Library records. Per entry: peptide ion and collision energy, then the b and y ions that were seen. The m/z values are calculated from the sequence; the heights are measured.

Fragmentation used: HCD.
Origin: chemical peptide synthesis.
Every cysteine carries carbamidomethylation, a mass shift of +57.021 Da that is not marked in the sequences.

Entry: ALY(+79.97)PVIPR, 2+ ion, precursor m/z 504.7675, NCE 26
1) [175.119, 1] (y1)
2) [185.128, 28] (b2)
3) [272.172, 20] (y2)
4) [291.192, 6] (y5²⁺)
5) [385.256, 7] (y3)
6) [412.707, 9] (y6²⁺)
7) [428.158, 56] (b3)
8) [469.249, 18] (y7²⁺)
9) [484.324, 4] (y4)
10) [581.377, 100] (y5)
11) [624.279, 4] (b5)
12) [737.363, 3] (b6)
13) [824.407, 51] (y6)

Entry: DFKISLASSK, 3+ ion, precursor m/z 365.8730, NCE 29
1) [147.113, 44] (y1)
2) [196.611, 5] (y4²⁺)
3) [234.145, 63] (y2)
4) [263.103, 3] (b2)
5) [321.177, 94] (y3)
6) [391.198, 5] (b3)
7) [392.214, 100] (y4)
8) [417.258, 4] (y8²⁺)
9) [504.282, 18] (b4)
10) [505.298, 16] (y5)
11) [591.314, 34] (b5)
12) [592.330, 30] (y6)
13) [705.414, 12] (y7)

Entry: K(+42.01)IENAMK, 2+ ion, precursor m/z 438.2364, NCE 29
1) [147.113, 22] (y1)
2) [278.153, 16] (y2)
3) [284.197, 15] (b2)
4) [349.190, 9] (y3)
5) [413.239, 5] (b3)
6) [463.233, 16] (y4)
7) [527.282, 6] (b4)
8) [592.276, 100] (y5)
9) [598.320, 20] (b5)
10) [705.360, 45] (y6)

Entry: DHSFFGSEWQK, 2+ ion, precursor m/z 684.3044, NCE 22
1) [253.093, 100] (b2)
2) [340.125, 25] (b3)
3) [487.194, 12] (b4)
4) [626.791, 25] (y10²⁺)
5) [634.262, 12] (b5)
6) [734.347, 25] (y6)
7) [881.415, 25] (y7)
8) [1028.484, 25] (y8)
9) [1115.516, 50] (y9)

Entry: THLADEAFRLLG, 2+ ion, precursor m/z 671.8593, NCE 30
1) [189.123, 1] (y2)
2) [239.114, 100] (b2)
3) [352.198, 47] (b3)
4) [423.235, 8] (b4)
5) [458.309, 3] (y4)
6) [521.259, 7] (b9²⁺)
7) [538.262, 5] (b5)
8) [577.801, 12] (b10²⁺)
9) [605.377, 5] (y5)
10) [621.336, 22] (y11²⁺)
11) [634.343, 10] (b11²⁺)
12) [667.305, 3] (b6)
13) [676.414, 9] (y6)
14) [738.342, 2] (b7)
15) [805.457, 15] (y7)
16) [920.484, 20] (y8)
17) [991.521, 59] (y9)
18) [1104.605, 72] (y10)

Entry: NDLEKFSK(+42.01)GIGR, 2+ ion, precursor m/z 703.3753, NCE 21
1) [175.119, 6] (y1)
2) [230.077, 19] (b2)
3) [232.140, 25] (y2)
4) [343.161, 32] (b3)
5) [402.246, 21] (y4)
6) [467.777, 7] (y8²⁺)
7) [472.204, 41] (b4)
8) [532.298, 7] (y9²⁺)
9) [572.352, 8] (y5)
10) [588.840, 100] (y10²⁺)
11) [646.354, 23] (y11²⁺)
12) [659.383, 40] (y6)
13) [747.367, 24] (b6)
14) [806.452, 87] (y7)
15) [934.547, 52] (y8)
16) [1004.505, 10] (b8)
17) [1063.589, 28] (y9)

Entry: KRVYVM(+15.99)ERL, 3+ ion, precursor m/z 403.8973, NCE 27
1) [132.102, 2] (y1)
2) [274.171, 9] (b4²⁺)
3) [282.644, 6] (y4²⁺)
4) [285.203, 3] (b2)
5) [288.203, 11] (y2)
6) [323.705, 9] (b5²⁺)
7) [332.178, 7] (y5²⁺)
8) [384.272, 4] (b3)
9) [413.710, 1] (y6²⁺)
10) [417.246, 56] (y3)
11) [541.295, 22] (y8²⁺)
12) [547.335, 20] (b4)
13) [564.281, 100] (y4)
14) [646.404, 6] (b5)
15) [663.349, 15] (y5)
16) [826.413, 2] (y6)

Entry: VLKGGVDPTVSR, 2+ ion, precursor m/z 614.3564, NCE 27
1) [175.119, 1] (y1)
2) [213.160, 6] (b2)
3) [262.151, 2] (y2)
4) [341.255, 3] (b3)
5) [398.276, 4] (b4)
6) [455.298, 2] (b5)
7) [508.280, 100] (y10²⁺)
8) [554.366, 5] (b6)
9) [559.320, 38] (y5)
10) [564.822, 19] (y11²⁺)
11) [669.393, 13] (b7)
12) [674.347, 9] (y6)
13) [773.415, 3] (y7)
14) [830.437, 10] (y8)
15) [887.458, 56] (y9)
16) [1015.553, 16] (y10)

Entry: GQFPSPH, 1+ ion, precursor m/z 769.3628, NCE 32
1) [156.077, 18] (y1)
2) [186.087, 20] (b2)
3) [253.130, 100] (y2)
4) [333.156, 14] (b3)
5) [340.162, 10] (y3)
6) [437.214, 57] (y4)
7) [584.283, 20] (y5)

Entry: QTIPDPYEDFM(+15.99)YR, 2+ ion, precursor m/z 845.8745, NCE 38
1) [175.119, 40] (y1)
2) [230.114, 100] (b2)
3) [338.182, 20] (y2)
4) [343.198, 28] (b3)
5) [568.740, 16] (y8²⁺)
6) [632.286, 36] (y4)
7) [747.313, 20] (y5)
8) [876.356, 32] (y6)
9) [1039.419, 24] (y7)
10) [1136.472, 68] (y8)
11) [1348.551, 12] (y10)

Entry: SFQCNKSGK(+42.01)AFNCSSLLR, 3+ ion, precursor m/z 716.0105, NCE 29
1) [175.119, 32] (y1)
2) [235.108, 28] (b2)
3) [288.203, 10] (y2)
4) [363.166, 6] (b3)
5) [368.195, 6] (y6²⁺)
6) [401.287, 6] (y3)
7) [488.319, 11] (y4)
8) [540.251, 9] (b9²⁺)
9) [575.351, 42] (y5)
10) [575.769, 9] (b10²⁺)
11) [735.382, 60] (y6)
12) [755.396, 11] (y13²⁺)
13) [812.417, 22] (y14²⁺)
14) [849.425, 100] (y7)
15) [892.433, 92] (y15²⁺)
16) [956.462, 45] (y16²⁺)
17) [996.493, 81] (y8)
18) [1067.530, 60] (y9)
19) [1150.531, 9] (b10)
20) [1381.689, 20] (y12)

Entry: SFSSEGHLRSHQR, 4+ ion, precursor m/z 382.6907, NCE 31
1) [175.119, 17] (y1)
2) [220.622, 1] (y3²⁺)
3) [235.108, 9] (b2)
4) [303.178, 5] (y2)
5) [311.842, 7] (y7³⁺)
6) [330.850, 10] (y8³⁺)
7) [342.188, 7] (y5²⁺)
8) [373.864, 4] (y9³⁺)
9) [398.730, 21] (y6²⁺)
10) [402.874, 16] (y10³⁺)
11) [431.885, 15] (y11³⁺)
12) [440.236, 4] (y3)
13) [467.260, 15] (y7²⁺)
14) [495.771, 100] (y8²⁺)
15) [527.268, 8] (y4)
16) [560.292, 90] (y9²⁺)
17) [603.808, 80] (y10²⁺)
18) [647.324, 30] (y11²⁺)